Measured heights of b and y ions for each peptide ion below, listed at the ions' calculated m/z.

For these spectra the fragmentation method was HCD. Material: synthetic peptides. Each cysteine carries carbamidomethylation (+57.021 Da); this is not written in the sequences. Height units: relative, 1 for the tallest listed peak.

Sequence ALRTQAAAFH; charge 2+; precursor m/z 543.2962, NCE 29
156.077 1.00 = y1
303.145 0.20 = y2
356.709 0.02 = b7^2
374.182 0.05 = y3
392.227 0.02 = b8^2
712.410 0.08 = b7
783.447 0.20 = b8
930.516 0.38 = b9

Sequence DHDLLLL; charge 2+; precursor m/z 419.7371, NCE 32
132.102 0.45 = y1
245.186 0.10 = y2
253.093 0.28 = b2
368.120 0.70 = b3
481.204 1.00 = b4
586.381 0.02 = y5
594.288 0.47 = b5
707.372 0.05 = b6

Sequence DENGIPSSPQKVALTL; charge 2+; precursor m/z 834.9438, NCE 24
132.102 0.02 = y1
233.150 0.23 = y2
245.077 0.05 = b2
346.234 0.04 = y3
359.120 0.04 = b3
416.141 0.58 = b4
417.271 0.02 = y4
529.225 0.37 = b5
570.835 0.11 = y11^2
626.812 0.03 = b12^2
644.434 0.02 = y6
662.331 0.10 = b13^2
718.873 0.10 = b14^2
769.396 0.16 = b15^2
800.342 0.02 = b8
869.545 0.09 = y8
956.578 0.03 = y9
1043.609 0.02 = y10
1140.662 1.00 = y11
1252.617 0.04 = b12
1323.654 0.06 = b13
1436.738 0.04 = b14

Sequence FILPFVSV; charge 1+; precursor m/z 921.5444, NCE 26
205.118 0.02 = y2
261.160 0.11 = b2
304.187 0.07 = y3
374.244 0.07 = b3
451.255 0.02 = y4
471.297 0.02 = b4
548.308 1.00 = y5
618.365 0.07 = b5
661.392 0.21 = y6
717.433 0.23 = b6

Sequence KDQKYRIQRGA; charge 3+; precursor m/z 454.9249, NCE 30
244.129 0.02 = b2
432.246 0.06 = y7^2
496.293 0.09 = y8^2
544.320 0.02 = y5
560.323 0.44 = y9^2
617.836 1.00 = y10^2

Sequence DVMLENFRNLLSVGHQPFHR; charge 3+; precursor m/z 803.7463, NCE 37
175.119 0.53 = y1
215.103 0.48 = b2
312.178 0.06 = y2
346.143 0.30 = b3
411.212 0.07 = y6^2
459.227 0.12 = b4
532.773 0.05 = y9^2
556.299 1.00 = y4
588.270 0.04 = b5
684.358 0.27 = y5
821.417 0.14 = y6
854.463 0.10 = y14^2
878.438 0.38 = y7
911.485 0.18 = y15^2
927.470 0.05 = b16^2
975.996 0.25 = b17^2
977.506 0.12 = y8
1032.548 0.38 = y17^2
1064.538 0.31 = y9
1098.068 0.27 = y18^2
1119.525 0.12 = b9
1177.623 0.08 = y10
1232.609 0.10 = b10
1290.707 0.06 = y11
1345.693 0.06 = b11
1432.725 0.06 = b12
1588.815 0.07 = b14

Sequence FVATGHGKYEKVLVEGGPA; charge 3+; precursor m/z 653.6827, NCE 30
187.108 1.00 = y2
244.129 0.15 = y3
247.144 0.26 = b2
301.151 0.06 = y4
318.181 0.05 = b3
419.229 0.02 = b4
430.193 0.06 = y5
529.262 0.03 = y6
609.817 0.02 = b11^2
613.309 0.04 = b6
642.346 0.07 = y7
659.351 0.05 = b12^2
715.893 0.07 = b13^2
741.414 0.01 = y8
742.399 0.04 = y14^2
765.427 0.12 = b14^2
770.910 0.06 = y15^2
798.426 0.02 = b8
821.433 0.09 = y16^2
829.949 0.07 = b15^2
856.952 0.54 = y17^2
858.459 0.09 = b16^2
886.970 0.48 = b17^2
906.486 0.06 = y18^2
1090.532 0.02 = b10
1161.615 0.02 = y11

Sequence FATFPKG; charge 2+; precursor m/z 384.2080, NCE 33
204.134 0.20 = y2
219.113 0.13 = b2
301.187 1.00 = y3
320.160 0.03 = b3
448.255 0.10 = y4
549.303 0.07 = y5
620.340 0.10 = y6

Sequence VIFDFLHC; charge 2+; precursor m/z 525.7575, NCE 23
213.160 0.32 = b2
316.107 0.06 = y2
360.228 0.02 = b3
419.681 0.05 = y6^2
429.191 0.02 = y3
476.223 0.03 = y7^2
576.260 0.06 = y4
691.287 0.13 = y5
838.355 1.00 = y6
951.439 0.08 = y7

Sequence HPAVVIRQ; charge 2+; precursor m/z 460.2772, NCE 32
147.076 0.07 = y1
235.119 0.47 = b2
303.178 0.04 = y2
306.156 0.02 = b3
387.243 0.28 = b7^2
391.748 0.23 = y7^2
405.224 0.01 = b4
416.262 0.09 = y3
504.293 0.02 = b5
515.330 0.22 = y4
614.398 0.45 = y5
685.436 0.64 = y6
782.488 1.00 = y7

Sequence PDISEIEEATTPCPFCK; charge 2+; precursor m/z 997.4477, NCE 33
147.113 0.01 = y1
213.087 0.79 = b2
307.143 0.22 = y2
326.171 0.41 = b3
413.203 0.15 = b4
454.212 0.05 = y3
542.246 0.43 = b5
551.265 0.73 = y4
655.330 0.17 = b6
711.295 0.08 = y5
784.372 0.08 = b7
808.348 1.00 = y6
909.396 0.27 = y7
913.415 0.10 = b8
984.452 0.08 = b9
1010.443 0.26 = y8
1081.480 0.26 = y9
1085.500 0.04 = b10
1210.523 0.22 = y10
1339.566 0.34 = y11
1452.650 0.16 = y12
1581.692 0.02 = y13
1668.724 0.05 = y14

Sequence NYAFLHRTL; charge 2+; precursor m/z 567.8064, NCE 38
263.658 0.11 = y4^2
278.114 0.62 = b2
320.200 0.07 = y5^2
349.151 0.48 = b3
389.251 0.27 = y3
393.735 0.07 = y6^2
429.253 0.05 = y7^2
496.219 0.02 = b4
502.259 0.01 = b8^2
510.785 0.02 = y8^2
526.310 0.83 = y4
639.394 0.65 = y5
786.462 0.83 = y6
857.499 1.00 = y7
1020.562 0.04 = y8

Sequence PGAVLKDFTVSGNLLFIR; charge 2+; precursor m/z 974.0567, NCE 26
175.119 0.40 = y1
226.119 0.17 = b3
288.203 0.10 = y2
325.187 0.79 = b4
435.271 0.44 = y3
438.271 1.00 = b5
548.355 0.15 = y4
566.366 0.80 = b6
681.393 0.39 = b7
811.967 0.41 = y14^2
828.461 0.50 = b8
832.504 0.41 = y7
861.501 0.12 = y15^2
919.536 0.99 = y8
925.530 0.12 = y17^2
929.509 0.37 = b9
1018.604 0.47 = y9
1028.578 0.72 = b10
1119.652 0.54 = y10
1266.720 0.58 = y11
1381.747 0.94 = y12
1509.842 0.57 = y13
1512.842 0.14 = b15
1622.927 0.25 = y14

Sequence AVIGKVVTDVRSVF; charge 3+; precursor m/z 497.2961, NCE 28
166.086 0.19 = y1
171.113 0.49 = b2
284.197 0.03 = b3
412.219 0.01 = y7^2
508.288 0.05 = y4
568.382 0.06 = b6
575.335 0.10 = y10^2
603.846 0.37 = y11^2
607.356 0.18 = y5
613.367 0.03 = b12^2
660.388 1.00 = y12^2
662.901 0.06 = b13^2
667.450 0.03 = b7
709.922 0.03 = y13^2
722.383 0.11 = y6
823.431 0.18 = y7
883.525 0.01 = b9
922.499 0.19 = y8
1021.568 0.12 = y9